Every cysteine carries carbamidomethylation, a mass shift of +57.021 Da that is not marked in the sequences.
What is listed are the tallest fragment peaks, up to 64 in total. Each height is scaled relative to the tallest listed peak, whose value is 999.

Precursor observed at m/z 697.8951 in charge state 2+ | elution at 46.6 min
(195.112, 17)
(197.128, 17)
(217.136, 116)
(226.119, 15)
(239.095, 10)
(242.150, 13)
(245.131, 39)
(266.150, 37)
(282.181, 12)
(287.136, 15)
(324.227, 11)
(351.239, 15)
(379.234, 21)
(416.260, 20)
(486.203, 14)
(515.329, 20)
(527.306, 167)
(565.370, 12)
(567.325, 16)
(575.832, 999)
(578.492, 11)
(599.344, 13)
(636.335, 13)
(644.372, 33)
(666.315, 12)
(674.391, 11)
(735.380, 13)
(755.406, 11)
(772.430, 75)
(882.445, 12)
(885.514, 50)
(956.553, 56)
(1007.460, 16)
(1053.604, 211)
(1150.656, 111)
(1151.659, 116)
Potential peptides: {"MLPPAIQEVLQR": "99%"}
Modifications: none
Chemical formula: C62H107N17O17S
Monoisotopic mass: 1393.7752 Da
Intensity explained: 91%
Cleavages seen: 8 of 11
Source protein: ABC1 atypical kinase-like domain-containing protein (CTHT_0067700, G0SGV4)
Measured neutral mass: 1393.776 Da
Residues the ladder does not order: M1-L2, L10-R12
Peak annotations: 195.112: PP internal, 217.136: a2+, 242.150: IQ internal, 245.131: b2+, 266.150: PPA internal, 282.181: PAI internal, 379.234: LPPA internal, 416.260: y3+, 515.329: y4+, 527.306: y9++, 575.832: y10++, 636.335: PPAIQE internal, 644.372: y5+, 755.406: y6-NH3+, 772.430: y6+, 885.514: y7+, 956.553: y8+, 1053.604: y9+, 1150.656: y10+, 1151.659: y10+ iso1

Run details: Sample organism: Thermochaetoides thermophila. Conditions of this sample: material: purified mitochondrial complex I. Digested with trypsin. Instrument used: Orbitrap Fusion Lumos. Fragmentation used: HCD.